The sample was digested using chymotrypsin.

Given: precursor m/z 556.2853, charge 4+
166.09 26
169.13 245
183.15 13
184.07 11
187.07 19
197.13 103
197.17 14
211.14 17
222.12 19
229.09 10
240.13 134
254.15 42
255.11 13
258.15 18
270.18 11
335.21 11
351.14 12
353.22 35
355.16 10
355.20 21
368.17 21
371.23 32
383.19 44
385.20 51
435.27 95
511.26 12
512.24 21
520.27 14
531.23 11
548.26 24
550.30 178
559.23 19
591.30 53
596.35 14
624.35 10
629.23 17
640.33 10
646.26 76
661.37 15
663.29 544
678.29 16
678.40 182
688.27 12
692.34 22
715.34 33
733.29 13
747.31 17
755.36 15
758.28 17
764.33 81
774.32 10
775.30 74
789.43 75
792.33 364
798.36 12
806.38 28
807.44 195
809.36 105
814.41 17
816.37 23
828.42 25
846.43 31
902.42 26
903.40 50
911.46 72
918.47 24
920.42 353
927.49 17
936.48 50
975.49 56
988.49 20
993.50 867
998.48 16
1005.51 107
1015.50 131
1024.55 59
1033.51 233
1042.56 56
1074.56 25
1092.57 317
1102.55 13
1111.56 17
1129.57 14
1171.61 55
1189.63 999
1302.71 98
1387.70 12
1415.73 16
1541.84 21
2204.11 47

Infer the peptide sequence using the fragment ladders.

Since the precursor at m/z 556.2853 has charge 4+, its neutral mass is 2221.112 Da.

The y series goes from the C-terminus, and its starting value is water plus a proton (19.018):
y1 166.09: +147.07 = F
y3 435.27: +269.18 = a gap that could be L/I + R
y4 550.30: +115.03 = D
y5 678.40: +128.10 = K
y6 807.44: +129.04 = E
y7 936.48: +129.04 = E
y8 993.50: +57.02 = G
y9 1092.57: +99.07 = V
y10 1189.63: +97.06 = P
y11 1302.71: +113.08 = L/I
Step from the final y ion to the whole peptide (MH+): 919.41 = a gap that this step does not resolve

b series (read from the N-terminus; start 1.007, a proton):
b2 229.09: +228.08 = a gap that could be M + P, or N + N
b3 385.20: +156.11 = R
b4 548.26: +163.06 = Y
b5 663.29: +115.03 = D
b6 792.33: +129.04 = E
b7 920.42: +128.09 = K
b8 1033.51: +113.09 = L/I

Partial sequence: [gap 228.08]RYDEKLPVGEEKD[gap 269.18]F. L stands for leucine or isoleucine, which have the same mass.

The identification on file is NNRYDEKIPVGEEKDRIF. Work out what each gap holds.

The gap of 228.08 is NN, calculated 228.086.
The gap of 269.18 is RI, calculated 269.185.
The whole peptide comes to 2221.113 Da, against 2221.112 measured.

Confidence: 0.99
What each peak is: 166.09 y1 +F | 435.27 y3 +RI | 550.30 y4 +D | 678.40 y5 +K | 807.44 y6 +E | 936.48 y7 +E | 993.50 y8 +G | 1092.57 y9 +V | 1189.63 y10 +P | 1302.71 y11 +I | 229.09 b2 +NN | 385.20 b3 +R | 548.26 b4 +Y | 663.29 b5 +D | 792.33 b6 +E | 920.42 b7 +K | 1033.51 b8 +I | 661.37 y5-NH3 | 789.43 y6-H2O | 918.47 y7-H2O | 975.49 y8-H2O | 1074.56 y9-H2O | 1171.61 y10-H2O | 1541.84 y13-H2O | 368.17 b3-NH3 | 531.23 b4-NH3 | 646.26 b5-NH3 | 774.32 b6-H2O | 775.30 b6-NH3 | 902.42 b7-H2O | 903.40 b7-NH3 | 1015.50 b8-H2O | 520.27 a4 | 764.33 a6 | 1005.51 a8 | 169.13 internal PV-CO | 183.15 internal IP-CO | 187.07 internal GE | 197.13 internal PV | 211.14 internal IP | 240.13 internal EK-H2O | 254.15 internal PVG | 258.15 internal EK | 353.22 internal EKI-H2O | 371.23 internal EKI | 383.19 internal PVGE | 512.24 internal PVGEE | 640.33 internal PVGEEK